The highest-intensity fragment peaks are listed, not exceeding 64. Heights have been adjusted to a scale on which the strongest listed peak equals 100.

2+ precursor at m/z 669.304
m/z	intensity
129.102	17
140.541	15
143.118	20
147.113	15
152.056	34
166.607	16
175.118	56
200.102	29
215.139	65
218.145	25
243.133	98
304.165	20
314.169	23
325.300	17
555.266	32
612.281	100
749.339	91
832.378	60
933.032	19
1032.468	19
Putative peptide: LEAQM[Oxidation]HGGGHER
Confidence: confident, 99%
Other candidates: none
PTMs: oxidation on M5; Molecular formula: C53H84N20O19S; Theoretical neutral mass: 1336.5942 Da; Explained intensity: 75%; Bonds covered: 7 of 11; From protein: Cysteine desulfurase IscS (iscS, B4EZU8); Species: Proteus mirabilis; Stretches of unproven order: L1-E2, Q4-M5, G8-H10
Explained peaks: 175.118: y1, 304.165: y2, 555.266: y5, 612.281: y6, 749.339: y7, 243.133: b2, 314.169: b3, 832.378: y8-64, 215.139: a2, 200.102: internal-AQ

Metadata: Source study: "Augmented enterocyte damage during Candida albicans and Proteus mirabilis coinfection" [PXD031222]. Species in the dataset: Candida albicans and Proteus mirabilis HI4320. Recorded for this sample: strain: HI4320; medium: KBM cell culture medium; treatment: none (unconditioned medium); time: 5 h. The digest was prepared with trypsin. Instrument of acquisition: Q Exactive HF.